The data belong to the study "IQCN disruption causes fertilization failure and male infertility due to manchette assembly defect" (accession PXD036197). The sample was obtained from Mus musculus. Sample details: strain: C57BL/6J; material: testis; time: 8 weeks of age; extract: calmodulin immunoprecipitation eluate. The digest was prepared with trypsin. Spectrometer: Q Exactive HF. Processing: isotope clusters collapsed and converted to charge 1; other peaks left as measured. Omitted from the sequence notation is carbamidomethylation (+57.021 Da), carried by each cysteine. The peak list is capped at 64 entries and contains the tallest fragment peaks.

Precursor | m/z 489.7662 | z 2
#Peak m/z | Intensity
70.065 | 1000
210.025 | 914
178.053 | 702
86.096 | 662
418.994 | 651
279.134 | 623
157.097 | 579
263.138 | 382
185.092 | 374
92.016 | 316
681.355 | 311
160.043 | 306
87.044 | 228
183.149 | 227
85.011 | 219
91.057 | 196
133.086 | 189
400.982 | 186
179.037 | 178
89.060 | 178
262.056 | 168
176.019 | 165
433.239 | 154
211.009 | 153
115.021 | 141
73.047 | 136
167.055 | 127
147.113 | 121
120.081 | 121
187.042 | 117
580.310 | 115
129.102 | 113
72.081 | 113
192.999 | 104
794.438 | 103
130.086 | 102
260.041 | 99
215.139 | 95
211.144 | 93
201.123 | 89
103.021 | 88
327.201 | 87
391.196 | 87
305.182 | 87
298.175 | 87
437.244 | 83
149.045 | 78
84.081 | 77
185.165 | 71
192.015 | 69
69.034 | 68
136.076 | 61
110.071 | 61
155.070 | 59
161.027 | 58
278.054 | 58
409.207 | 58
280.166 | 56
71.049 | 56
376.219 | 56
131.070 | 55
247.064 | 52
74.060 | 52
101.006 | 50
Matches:
  TVPTASFAGK (low)
Neutral mass: 977.518 Da
Annotated peaks: imm(P) at 70.065 | imm(V) at 72.081 | a1+ at 74.060 | imm(K-NH3) at 84.081 | imm(F) at 120.081 | y1-H2O+ at 129.102 | y1-NH3+ at 130.086 | y1+ at 147.113 | b2+ at 201.123 | b3-H2O+ at 280.166 | b3+ at 298.175 | y6+ at 580.310 | y7+ at 681.355